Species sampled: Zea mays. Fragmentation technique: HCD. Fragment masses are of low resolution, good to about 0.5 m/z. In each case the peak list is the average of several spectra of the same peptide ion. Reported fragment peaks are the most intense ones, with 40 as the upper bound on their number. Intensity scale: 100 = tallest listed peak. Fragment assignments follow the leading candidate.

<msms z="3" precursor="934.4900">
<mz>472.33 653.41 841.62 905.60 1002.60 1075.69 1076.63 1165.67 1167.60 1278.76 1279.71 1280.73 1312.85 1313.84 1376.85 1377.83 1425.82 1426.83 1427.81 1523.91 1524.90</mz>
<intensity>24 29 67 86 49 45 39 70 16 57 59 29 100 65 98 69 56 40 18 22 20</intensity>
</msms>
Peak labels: 905.60 -> y9, 1002.60 -> b10, 1075.69 -> y11, 1165.67 -> b11, 1278.76 -> b12, 1279.71 -> y13, 1280.73 -> y13 M+1, 1376.85 -> y14, 1377.83 -> y14 M+1, 1425.82 -> b13, 1426.83 -> b13 M+1, 1523.91 -> y15, 1524.90 -> y15 M+1
Leading candidate: IHVPGQANNAYIFPGFGLGVVM[Oxidation]SGAIR (confidence 90%)
Calculated mass: 2800.4483 Da
Bonds covered: 7 of 26
Order not shown by the fragments: I1-A10, G15-F16, G17-L18, G19-R27